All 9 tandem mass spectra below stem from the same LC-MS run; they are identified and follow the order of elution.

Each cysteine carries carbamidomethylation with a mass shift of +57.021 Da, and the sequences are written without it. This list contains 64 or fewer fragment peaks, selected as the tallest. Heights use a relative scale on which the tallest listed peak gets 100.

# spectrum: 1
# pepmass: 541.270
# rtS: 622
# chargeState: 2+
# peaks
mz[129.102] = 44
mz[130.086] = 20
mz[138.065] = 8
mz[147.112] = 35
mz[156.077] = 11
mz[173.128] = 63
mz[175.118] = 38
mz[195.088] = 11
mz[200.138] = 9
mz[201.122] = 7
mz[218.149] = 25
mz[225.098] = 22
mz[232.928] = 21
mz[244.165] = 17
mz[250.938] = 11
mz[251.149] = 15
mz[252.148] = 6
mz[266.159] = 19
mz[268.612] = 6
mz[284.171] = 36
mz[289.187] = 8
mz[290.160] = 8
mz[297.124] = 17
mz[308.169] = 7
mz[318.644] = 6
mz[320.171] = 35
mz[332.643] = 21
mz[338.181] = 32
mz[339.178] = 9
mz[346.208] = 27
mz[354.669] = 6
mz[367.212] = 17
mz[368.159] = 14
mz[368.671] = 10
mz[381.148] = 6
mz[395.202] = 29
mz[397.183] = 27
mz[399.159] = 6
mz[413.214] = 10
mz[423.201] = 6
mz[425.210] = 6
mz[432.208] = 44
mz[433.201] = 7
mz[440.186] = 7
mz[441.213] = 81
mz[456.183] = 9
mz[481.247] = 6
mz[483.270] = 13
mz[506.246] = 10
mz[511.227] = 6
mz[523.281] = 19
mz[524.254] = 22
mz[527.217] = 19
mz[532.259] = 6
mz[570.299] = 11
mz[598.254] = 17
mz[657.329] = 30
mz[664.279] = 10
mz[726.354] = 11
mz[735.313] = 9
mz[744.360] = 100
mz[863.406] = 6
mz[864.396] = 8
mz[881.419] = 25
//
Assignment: SLHSSSHGAAK
ID confidence: secure
Source protein: Cytoskeleton-associated protein 2 (Ckap2, Q3V1H1)
Ions assigned:
- y1-H2O+, 129.102
- y1-NH3+, 130.086
- y1+, 147.112
- a2+, 173.128
- int. HG, 195.088
- y2-H2O+, 200.138
- b2+, 201.122
- y2+, 218.149
- int. HS, 225.098
- int. LH, 251.149
- y3+, 289.187
- b3-H2O+, 320.171
- b3+, 338.181
- y4+, 346.208
- b7++, 368.671
- b8++, 397.183
- int. HSSS, 399.159
- b4+, 425.210
- y9-H2O++, 432.208
- y9++, 441.213
- y5+, 483.270
- y6+, 570.299
- y7+, 657.329
- y8-H2O+, 726.354
- y8+, 744.360
- y9-H2O+, 863.406
- b9+, 864.396
- y9+, 881.419

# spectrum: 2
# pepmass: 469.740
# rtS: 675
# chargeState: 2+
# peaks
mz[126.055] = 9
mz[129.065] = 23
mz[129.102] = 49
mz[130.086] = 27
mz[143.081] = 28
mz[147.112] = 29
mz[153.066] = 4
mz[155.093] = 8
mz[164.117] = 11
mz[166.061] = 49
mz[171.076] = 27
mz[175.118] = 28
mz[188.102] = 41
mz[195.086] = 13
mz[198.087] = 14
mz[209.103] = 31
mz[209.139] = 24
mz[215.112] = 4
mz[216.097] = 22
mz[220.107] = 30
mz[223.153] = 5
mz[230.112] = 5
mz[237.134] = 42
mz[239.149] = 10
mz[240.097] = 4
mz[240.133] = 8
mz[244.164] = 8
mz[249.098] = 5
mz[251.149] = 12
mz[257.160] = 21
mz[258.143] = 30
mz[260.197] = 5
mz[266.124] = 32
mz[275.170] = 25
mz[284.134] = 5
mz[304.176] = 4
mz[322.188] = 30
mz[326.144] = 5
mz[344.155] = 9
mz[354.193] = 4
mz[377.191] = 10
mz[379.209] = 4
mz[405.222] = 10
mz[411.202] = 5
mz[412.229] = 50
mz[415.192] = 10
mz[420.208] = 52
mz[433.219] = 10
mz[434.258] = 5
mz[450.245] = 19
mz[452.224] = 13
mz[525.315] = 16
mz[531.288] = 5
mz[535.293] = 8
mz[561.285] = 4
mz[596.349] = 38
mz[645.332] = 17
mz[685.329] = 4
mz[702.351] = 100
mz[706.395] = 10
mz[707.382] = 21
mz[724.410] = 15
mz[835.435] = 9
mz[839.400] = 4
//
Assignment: VHGNTGPTR
ID confidence: secure
Source protein: U5 small nuclear ribonucleoprotein TSSC4 (Tssc4, Q9JHE7)
Ions assigned:
- y1+, 175.118
- a2+, 209.139
- b2+, 237.134
- y8-H2O++, 411.202
- y4-H2O+, 412.229
- y8++, 420.208
- y5+, 531.288
- y6+, 645.332
- y7-NH3+, 685.329
- y7+, 702.351

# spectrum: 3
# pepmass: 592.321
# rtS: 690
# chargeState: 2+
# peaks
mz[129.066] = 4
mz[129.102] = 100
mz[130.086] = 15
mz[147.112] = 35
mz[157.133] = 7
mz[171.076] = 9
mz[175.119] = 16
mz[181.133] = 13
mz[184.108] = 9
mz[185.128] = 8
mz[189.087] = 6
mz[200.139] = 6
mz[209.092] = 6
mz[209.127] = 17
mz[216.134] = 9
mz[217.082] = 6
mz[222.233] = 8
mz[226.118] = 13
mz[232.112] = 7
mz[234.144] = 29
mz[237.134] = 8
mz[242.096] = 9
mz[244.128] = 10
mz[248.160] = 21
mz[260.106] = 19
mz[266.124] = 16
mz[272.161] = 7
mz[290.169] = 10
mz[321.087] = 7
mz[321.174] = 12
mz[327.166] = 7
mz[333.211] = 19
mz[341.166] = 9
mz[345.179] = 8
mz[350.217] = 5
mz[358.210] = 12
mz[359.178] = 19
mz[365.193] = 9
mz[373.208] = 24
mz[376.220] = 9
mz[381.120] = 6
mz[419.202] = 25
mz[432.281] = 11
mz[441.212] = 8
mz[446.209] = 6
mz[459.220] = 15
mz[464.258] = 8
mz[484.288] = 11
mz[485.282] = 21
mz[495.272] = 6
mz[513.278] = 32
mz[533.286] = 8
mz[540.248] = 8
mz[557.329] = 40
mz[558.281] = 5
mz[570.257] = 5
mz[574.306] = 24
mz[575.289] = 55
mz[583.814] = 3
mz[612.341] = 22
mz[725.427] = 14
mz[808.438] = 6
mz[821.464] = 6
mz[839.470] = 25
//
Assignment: TDKNIVHQTK
ID confidence: secure
Source protein: Aftiphilin (Aftph, Q80WT5)
Ions assigned:
- y1-H2O+, 129.102
- y1-NH3+, 130.086
- y1+, 147.112
- a2+, 189.087
- b2+, 217.082
- y2+, 248.160
- b3-H2O+, 327.166
- b3+, 345.179
- int. IVH, 350.217
- y3-H2O+, 358.210
- int. VHQ, 365.193
- y3+, 376.220
- b4-H2O+, 441.212
- b4+, 459.220
- int. NIVH, 464.258
- y8++, 484.288
- y4-H2O+, 495.272
- y4+, 513.278
- y9-NH3++, 533.286
- p-NH3++, 583.814
- y5+, 612.341
- y6+, 725.427
- b7+, 808.438
- y7-H2O+, 821.464
- y7+, 839.470

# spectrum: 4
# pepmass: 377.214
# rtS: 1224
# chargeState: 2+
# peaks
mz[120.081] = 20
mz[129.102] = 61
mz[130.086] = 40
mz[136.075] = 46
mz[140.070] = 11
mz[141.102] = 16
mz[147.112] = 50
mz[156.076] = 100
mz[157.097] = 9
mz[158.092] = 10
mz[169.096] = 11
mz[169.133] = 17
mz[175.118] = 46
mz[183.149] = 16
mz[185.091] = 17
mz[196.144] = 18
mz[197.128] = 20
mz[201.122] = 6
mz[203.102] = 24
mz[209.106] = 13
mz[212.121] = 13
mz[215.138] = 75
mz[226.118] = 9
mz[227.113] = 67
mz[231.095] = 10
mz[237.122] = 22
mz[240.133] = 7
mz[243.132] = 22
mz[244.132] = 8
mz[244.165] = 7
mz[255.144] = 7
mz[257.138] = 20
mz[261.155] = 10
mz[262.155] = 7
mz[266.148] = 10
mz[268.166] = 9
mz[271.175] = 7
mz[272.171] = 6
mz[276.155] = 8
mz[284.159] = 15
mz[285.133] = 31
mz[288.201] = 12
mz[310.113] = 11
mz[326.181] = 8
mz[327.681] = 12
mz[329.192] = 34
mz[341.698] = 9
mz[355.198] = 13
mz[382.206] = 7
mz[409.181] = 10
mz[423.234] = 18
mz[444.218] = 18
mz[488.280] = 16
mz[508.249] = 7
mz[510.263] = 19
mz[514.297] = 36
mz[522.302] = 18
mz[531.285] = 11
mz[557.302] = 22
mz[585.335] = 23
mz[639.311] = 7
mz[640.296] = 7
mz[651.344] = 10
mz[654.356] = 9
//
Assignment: APAEIPR
ID confidence: probable
Source protein: Isoform 2 of Transcriptional-regulating factor 1 (Trerf1, Q8BXJ2-2)
Ions assigned:
- a2+, 141.102
- y1-NH3+, 158.092
- b2+, 169.096
- y1+, 175.118
- b3+, 240.133
- y2-NH3+, 255.144
- y2+, 272.171
- y6++, 341.698
- y4+, 514.297
- y5+, 585.335
Apparently also in the isolation window: LESPVAH (2+), giving y1+ 156.076, y2+ 227.113, b2+ 243.132, y3+ 326.181, y4+ 423.234, y5+ 510.263, y6+ 639.311

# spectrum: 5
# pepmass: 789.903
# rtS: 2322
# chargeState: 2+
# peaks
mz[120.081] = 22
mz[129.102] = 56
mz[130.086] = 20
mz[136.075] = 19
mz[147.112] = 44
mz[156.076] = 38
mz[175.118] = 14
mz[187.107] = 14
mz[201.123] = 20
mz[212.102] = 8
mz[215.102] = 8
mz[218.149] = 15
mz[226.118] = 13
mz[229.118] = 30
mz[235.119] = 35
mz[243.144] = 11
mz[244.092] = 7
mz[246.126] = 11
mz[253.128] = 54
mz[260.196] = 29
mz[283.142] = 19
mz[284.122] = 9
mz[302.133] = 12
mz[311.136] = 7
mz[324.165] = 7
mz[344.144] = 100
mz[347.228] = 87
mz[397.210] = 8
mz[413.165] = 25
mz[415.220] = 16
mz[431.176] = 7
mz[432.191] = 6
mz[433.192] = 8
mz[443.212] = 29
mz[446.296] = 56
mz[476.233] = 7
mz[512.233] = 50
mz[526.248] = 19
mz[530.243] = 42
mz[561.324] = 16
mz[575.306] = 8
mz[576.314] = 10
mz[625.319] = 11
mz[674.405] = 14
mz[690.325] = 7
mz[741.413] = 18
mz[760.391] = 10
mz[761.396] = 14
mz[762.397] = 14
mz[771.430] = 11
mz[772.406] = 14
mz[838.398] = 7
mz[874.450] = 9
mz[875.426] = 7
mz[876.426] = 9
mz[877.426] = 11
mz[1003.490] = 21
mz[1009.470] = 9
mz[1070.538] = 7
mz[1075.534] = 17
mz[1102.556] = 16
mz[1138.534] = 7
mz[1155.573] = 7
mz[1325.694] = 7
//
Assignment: FSNKVEAIDVEEAK
ID confidence: secure
Source protein: DNA replication licensing factor MCM4 (Mcm4, P49717)
Ions assigned:
- Imm-F, 120.081
- y1-H2O+, 129.102
- y1-NH3+, 130.086
- y1+, 147.112
- y2-NH3+, 201.123
- y2+, 218.149
- y4+, 476.233
- y5+, 575.306
- b5+, 576.314
- y6+, 690.325
- y8+, 874.450
- y9+, 1003.490
- y10+, 1102.556

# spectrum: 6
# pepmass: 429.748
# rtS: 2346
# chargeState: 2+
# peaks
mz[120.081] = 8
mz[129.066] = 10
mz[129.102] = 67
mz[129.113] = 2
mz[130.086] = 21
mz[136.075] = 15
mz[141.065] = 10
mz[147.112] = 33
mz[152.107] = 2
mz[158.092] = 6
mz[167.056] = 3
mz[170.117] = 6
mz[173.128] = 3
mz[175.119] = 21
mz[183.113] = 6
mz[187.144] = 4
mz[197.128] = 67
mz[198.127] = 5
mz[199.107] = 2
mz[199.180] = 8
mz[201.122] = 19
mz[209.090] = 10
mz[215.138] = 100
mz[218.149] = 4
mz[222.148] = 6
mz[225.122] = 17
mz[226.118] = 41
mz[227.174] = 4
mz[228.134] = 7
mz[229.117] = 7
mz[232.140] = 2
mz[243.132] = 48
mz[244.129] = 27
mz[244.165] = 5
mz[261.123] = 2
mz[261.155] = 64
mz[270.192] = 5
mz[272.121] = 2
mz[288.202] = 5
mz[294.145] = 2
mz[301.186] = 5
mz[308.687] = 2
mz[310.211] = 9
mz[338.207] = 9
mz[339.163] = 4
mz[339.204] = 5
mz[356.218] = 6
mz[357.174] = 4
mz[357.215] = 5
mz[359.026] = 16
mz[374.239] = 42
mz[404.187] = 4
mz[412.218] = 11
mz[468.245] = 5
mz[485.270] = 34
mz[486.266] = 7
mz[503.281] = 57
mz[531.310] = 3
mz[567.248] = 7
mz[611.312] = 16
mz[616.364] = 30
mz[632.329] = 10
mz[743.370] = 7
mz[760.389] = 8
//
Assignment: ELIELNK
ID confidence: secure
Source protein: Chromosome-associated kinesin KIF4 (Kif4, P33174)
Ions assigned:
- y1-H2O+, 129.102
- y1-NH3+, 130.086
- y1+, 147.112
- int. LI-CO, 199.180
- a2+, 215.138
- b2-H2O+, 225.122
- int. LI, 227.174
- int. LN, 228.134
- b2+, 243.132
- y2-NH3+, 244.129
- y2+, 261.155
- y5++, 308.687
- b3-H2O+, 338.207
- int. ELN-H2O, 339.163
- b3+, 356.218
- int. ELN, 357.174
- y3-NH3+, 357.215
- y3+, 374.239
- y4-H2O+, 485.270
- y4+, 503.281
- y5+, 616.364

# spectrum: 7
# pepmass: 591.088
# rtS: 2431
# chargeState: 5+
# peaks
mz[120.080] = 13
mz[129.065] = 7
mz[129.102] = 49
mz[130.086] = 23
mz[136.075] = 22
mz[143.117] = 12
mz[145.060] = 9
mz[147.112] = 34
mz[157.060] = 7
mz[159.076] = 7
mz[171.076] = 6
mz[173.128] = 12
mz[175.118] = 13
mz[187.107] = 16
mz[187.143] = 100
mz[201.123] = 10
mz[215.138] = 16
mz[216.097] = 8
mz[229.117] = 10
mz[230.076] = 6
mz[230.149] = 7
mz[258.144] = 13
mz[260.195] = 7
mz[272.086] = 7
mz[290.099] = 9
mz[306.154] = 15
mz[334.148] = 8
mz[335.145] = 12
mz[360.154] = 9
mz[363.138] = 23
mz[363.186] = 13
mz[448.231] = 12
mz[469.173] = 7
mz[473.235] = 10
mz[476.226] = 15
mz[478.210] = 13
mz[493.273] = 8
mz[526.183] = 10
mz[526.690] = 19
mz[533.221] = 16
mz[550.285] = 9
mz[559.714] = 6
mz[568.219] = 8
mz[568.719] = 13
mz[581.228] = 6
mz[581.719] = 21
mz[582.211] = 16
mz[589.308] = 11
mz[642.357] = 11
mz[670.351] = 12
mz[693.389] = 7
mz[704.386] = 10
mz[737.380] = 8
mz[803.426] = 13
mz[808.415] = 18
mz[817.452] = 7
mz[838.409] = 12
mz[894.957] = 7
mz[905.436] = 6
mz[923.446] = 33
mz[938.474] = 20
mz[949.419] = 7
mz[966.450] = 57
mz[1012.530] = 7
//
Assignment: TGSNISGASSDVSLDEQYKHQLEETKK
ID confidence: probable
Source protein: Oxysterol-binding protein 1 (Osbp, Q3B7Z2)
Ions assigned:
- y1-H2O+, 129.102
- y1-NH3+, 130.086
- Imm-Y, 136.075
- y1+, 147.112
- b2+, 159.076
- b4+, 360.154
- b5+, 473.235
- y13++, 838.409
- y14++, 894.957
- y15++, 938.474
- y8+, 1012.530

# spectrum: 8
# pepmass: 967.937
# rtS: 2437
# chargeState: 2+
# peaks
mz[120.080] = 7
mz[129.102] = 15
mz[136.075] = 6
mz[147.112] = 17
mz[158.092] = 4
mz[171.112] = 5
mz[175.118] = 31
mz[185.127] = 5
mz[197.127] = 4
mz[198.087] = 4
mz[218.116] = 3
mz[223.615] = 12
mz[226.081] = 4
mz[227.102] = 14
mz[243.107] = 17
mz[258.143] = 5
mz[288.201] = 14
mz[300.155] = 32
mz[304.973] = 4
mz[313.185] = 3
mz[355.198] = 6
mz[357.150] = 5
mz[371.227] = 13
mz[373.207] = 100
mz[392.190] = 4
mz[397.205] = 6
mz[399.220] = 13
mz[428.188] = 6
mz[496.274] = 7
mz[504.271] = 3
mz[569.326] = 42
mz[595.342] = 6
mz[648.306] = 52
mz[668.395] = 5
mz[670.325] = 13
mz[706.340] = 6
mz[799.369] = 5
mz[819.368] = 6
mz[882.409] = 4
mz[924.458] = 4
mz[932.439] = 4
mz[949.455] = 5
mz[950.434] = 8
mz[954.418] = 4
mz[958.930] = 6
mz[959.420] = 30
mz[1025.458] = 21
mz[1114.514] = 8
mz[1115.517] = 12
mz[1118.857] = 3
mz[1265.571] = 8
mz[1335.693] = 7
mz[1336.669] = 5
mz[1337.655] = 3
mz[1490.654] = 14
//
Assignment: NQNAPDNRPEENFFSR
ID confidence: secure
Source protein: Regulator of nonsense transcripts 2 (Upf2, A2AT37)
Ions assigned:
- Imm-F, 120.080
- y1-NH3+, 158.092
- y1+, 175.118
- b2-NH3+, 226.081
- b2+, 243.107
- b3+, 357.150
- y3-NH3+, 392.190
- b4+, 428.188
- y10++, 648.306
- y5+, 670.325
- y6+, 799.369
- p-H2O++, 958.930
- p-NH3++, 959.420
- y8+, 1025.458
- y12-NH3+, 1490.654

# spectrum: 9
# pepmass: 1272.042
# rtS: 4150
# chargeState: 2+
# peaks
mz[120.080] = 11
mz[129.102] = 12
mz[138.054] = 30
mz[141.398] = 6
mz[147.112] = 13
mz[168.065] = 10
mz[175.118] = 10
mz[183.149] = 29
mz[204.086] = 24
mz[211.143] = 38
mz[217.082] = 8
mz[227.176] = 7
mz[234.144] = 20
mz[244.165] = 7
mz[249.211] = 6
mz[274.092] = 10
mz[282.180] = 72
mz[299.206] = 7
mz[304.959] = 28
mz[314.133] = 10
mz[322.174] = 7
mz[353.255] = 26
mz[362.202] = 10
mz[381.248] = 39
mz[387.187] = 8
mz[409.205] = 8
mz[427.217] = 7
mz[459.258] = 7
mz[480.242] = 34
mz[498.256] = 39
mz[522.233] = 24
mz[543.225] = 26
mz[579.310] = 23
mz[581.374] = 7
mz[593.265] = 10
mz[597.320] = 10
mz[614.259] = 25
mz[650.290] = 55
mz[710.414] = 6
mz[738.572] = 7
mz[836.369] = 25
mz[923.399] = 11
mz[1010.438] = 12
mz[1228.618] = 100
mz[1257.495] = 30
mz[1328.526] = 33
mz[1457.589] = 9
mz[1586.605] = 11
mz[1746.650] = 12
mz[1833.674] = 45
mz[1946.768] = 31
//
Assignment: SEPLAVLSCEEASCSSWGACGASK
ID confidence: secure
Source protein: Ubiquitin-like modifier-activating enzyme 6 (Uba6, Q8C7R4)
Ions assigned:
- y1-H2O+, 129.102
- y1+, 147.112
- int. PL-CO, 183.149
- int. PL, 211.143
- b2+, 217.082
- y2+, 234.144
- int. PLA, 282.180
- b3+, 314.133
- y4+, 362.202
- int. PLAV, 381.248
- b4-H2O+, 409.205
- b4+, 427.217
- b5-H2O+, 480.242
- b5+, 498.256
- y5+, 522.233
- b6-H2O+, 579.310
- y6+, 593.265
- b6+, 597.320
- y7+, 650.290
- b7+, 710.414
- y8+, 836.369
- y9+, 923.399
- y10+, 1010.438
- y12+, 1257.495
- y13+, 1328.526
- y14+, 1457.589
- y15+, 1586.605
- y16+, 1746.650
- y17+, 1833.674
- y18+, 1946.768

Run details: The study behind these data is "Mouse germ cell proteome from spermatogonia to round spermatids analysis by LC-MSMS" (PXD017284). Sampled organism(s): Mus musculus. Experimental condition: material: male germ cells; fraction: fraction 1. The proteins had been digested by trypsin. Instrument used: Q Exactive HF. Fragmentation used: HCD.